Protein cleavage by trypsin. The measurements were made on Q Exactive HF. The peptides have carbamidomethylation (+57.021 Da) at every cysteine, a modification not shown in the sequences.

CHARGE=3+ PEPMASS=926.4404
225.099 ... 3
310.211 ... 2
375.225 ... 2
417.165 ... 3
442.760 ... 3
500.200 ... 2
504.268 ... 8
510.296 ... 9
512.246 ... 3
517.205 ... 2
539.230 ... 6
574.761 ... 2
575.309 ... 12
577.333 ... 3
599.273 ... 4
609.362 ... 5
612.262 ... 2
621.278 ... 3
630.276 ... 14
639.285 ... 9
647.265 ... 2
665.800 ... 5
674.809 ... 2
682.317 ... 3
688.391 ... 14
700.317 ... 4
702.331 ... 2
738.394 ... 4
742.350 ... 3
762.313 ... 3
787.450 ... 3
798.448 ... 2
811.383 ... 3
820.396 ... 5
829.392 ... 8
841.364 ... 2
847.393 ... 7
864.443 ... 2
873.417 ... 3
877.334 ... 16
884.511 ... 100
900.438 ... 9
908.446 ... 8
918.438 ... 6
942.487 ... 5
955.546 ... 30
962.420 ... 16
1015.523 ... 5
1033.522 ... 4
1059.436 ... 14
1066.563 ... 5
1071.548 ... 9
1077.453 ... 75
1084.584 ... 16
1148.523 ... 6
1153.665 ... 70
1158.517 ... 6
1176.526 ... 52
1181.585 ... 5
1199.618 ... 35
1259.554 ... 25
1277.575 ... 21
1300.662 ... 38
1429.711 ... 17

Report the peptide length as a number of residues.
The peptide has 26 residues.

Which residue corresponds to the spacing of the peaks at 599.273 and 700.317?
The gap comes to 101.044. The residue that fits is threonine (T), residue mass 101.048.

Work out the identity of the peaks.
y3 +VEK 375.225
y4 +E 504.268
y5 +A 575.309
y6 +L 688.391
y7 +V 787.450
y8 +P 884.511
y8++ 442.760
y9 +A 955.546
y10 +E 1084.584
y11 +D 1199.618
y12 +T 1300.662
y13 +E 1429.711
y17++ 908.446
b5 512.246
b6 +S 599.273
b7 +T 700.317
b8 +F 847.393
b9 +D 962.420
b10 +D 1077.453
b10++ 539.230
b11 +V 1176.526
b12 +T 1277.575
b12++ 639.285
b13++ +A 674.809
y10-H2O 1066.563
y11-H2O 1181.585
y14-NH3++ 742.350
b7-H2O 682.317
b8-H2O 829.392
b10-H2O 1059.436
b11-H2O 1158.517
b12-H2O 1259.554
b12-H2O++ 630.276
b13-H2O++ 665.800
a11 1148.523
internal SH 225.099
internal PVL 310.211
internal AETD 417.165
internal PVLAE 510.296
internal PVLAEV 609.362

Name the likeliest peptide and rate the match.
SISSHSTFDDVTAETDEAPVLAEVEK
Posterior probability: 99%
Alternative assignments: none

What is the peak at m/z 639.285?
It is b12++ at m/z 639.285: the first 12 residues (SISSHSTFDDVT), charge 2+.